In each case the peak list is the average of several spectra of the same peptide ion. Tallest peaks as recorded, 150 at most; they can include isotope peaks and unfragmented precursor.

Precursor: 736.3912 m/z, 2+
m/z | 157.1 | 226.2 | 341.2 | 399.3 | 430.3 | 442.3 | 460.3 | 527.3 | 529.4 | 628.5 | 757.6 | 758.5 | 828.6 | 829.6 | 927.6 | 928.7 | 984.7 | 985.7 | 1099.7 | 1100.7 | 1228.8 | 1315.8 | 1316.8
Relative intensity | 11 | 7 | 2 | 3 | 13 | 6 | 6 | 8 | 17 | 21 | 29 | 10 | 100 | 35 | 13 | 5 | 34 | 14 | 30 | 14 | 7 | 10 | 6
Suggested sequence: GVSEDGVAEVVAALR
P(correct): 99%
Formula: C62H106N18O23
Monoisotopic mass: 1470.7678 Da
Share of listed intensity explained: 98%
Cleavages seen: 10 of 14
Explained peaks: 157.1: b2; 226.2: b3-H2O; 341.2: y3-H2O; 430.3: y4; 460.3: a5; 527.3: b6-H2O; 529.4: y5; 628.5: y6; 757.6: y7; 758.5: y7 isotope; 828.6: y8; 829.6: y8 isotope; 927.6: y9; 928.7: y9 isotope; 984.7: y10; 985.7: y10 isotope; 1099.7: y11; 1100.7: y11 isotope; 1228.8: y12; 1315.8: y13; 1316.8: y13 isotope

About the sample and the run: In terms of species, the sample is from Zea mays. These are HCD spectra. Low-resolution MS/MS; allow 0.5 m/z on fragment masses.